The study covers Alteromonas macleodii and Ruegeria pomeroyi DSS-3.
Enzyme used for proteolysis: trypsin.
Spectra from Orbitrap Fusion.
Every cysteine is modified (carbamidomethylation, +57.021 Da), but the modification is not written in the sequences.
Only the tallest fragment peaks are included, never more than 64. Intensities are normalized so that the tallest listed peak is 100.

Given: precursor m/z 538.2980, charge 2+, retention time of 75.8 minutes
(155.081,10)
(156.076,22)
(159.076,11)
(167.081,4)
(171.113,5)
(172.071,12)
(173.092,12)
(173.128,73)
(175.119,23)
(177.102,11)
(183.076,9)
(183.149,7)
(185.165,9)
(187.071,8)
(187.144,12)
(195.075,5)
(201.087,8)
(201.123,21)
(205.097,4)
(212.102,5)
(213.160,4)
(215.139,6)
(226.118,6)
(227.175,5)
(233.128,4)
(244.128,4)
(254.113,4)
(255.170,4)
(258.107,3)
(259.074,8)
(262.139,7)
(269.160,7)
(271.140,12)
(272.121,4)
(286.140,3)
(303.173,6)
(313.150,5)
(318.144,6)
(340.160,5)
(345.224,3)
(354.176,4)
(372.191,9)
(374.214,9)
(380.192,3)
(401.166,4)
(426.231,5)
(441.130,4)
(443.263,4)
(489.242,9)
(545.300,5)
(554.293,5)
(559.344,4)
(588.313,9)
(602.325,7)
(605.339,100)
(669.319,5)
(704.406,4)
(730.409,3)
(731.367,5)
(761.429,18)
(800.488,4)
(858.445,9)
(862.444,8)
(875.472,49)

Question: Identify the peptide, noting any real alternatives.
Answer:
* SINGVPYGLR | very high, 99%

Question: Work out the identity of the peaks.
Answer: GL internal = 171.113 | NG internal = 172.071 | a2 = 173.128 | y1 = 175.119 | b2 = 201.123 | NGV internal = 271.140 | y5++ = 303.173 | PYG internal = 318.144 | y3 = 345.224 | b4-H2O = 354.176 | b4 = 372.191 | y5-NH3 = 588.313 | y5 = 605.339 | y6 = 704.406 | b7 = 731.367 | y7 = 761.429 | y8-NH3 = 858.445 | y8 = 875.472